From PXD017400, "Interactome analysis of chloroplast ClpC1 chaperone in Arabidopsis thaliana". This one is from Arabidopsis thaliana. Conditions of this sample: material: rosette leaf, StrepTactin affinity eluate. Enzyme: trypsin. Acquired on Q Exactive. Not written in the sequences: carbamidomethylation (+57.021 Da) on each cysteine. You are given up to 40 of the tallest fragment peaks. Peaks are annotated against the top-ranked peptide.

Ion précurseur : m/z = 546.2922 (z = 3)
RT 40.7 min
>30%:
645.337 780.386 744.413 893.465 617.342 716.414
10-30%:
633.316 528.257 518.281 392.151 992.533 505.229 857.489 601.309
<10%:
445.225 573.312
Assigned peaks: 518.281: y4, 633.316: y5, 780.386: y6, 893.465: y7, 992.533: y8, 445.225: b3, 645.337: b5, 744.413: b6, 857.489: b7, 528.257: b4-H2O, 617.342: a5, 716.414: a6, 505.229: internal-LFDE
Sequence: (fo)-RPYTVVLFDEIEK
Assignment confidence: 0.75
Other possibilities: RPYT(fo)VVLFDEIEK (prob. 0.05)
Protein's organism: Arabidopsis thaliana
Observed mass: 1635.855 Da